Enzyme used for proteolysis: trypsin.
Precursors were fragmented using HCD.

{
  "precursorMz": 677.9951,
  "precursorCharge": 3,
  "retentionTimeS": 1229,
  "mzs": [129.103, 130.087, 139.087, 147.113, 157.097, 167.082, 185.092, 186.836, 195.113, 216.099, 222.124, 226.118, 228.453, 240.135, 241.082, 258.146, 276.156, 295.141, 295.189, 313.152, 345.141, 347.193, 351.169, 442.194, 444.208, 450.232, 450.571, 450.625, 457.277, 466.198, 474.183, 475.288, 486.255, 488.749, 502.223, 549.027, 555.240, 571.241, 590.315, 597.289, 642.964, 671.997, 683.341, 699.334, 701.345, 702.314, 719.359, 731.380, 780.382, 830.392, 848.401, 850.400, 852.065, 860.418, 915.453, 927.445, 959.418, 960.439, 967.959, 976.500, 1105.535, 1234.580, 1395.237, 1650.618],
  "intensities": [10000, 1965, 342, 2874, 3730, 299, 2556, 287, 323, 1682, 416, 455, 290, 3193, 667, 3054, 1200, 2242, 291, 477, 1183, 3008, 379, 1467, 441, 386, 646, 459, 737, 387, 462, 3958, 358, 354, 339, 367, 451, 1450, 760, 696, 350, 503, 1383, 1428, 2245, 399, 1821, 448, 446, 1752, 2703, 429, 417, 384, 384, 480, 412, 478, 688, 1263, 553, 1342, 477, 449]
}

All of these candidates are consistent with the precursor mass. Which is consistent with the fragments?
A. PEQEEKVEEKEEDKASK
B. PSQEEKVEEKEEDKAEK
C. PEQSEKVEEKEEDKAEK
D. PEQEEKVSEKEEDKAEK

Answer: B
Ion matches (b and y): 2 for A, 20 for B, 17 for C and 12 for D.

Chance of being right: 99%
Annotated peaks:
y1	147.11
y2	276.16
y3	347.19
y4	475.29
y5	590.32
y6	719.36
y7	848.40
y8	976.50
y8 2+	488.75
y9	1105.54
y10	1234.58
y12 2+	731.38
y14 2+	860.42
y16 2+	967.96
b2	185.09
b3	313.15
b4	442.19
b5	571.24
b6	699.33
b8	927.45
y1-H2O	129.10
y1-NH3	130.09
y2-H2O	258.15
y4-H2O	457.28
y6-H2O	701.35
y7-H2O	830.39
y15-H2O 2+	915.45
b2-H2O	167.08
b3-H2O	295.14
b7-H2O	780.38
a2	157.10
p-H2O 3+	672.00
int SQ	216.10
int SQE	345.14
int EDKA	444.21
int SQEE	474.18
int EEKV	486.26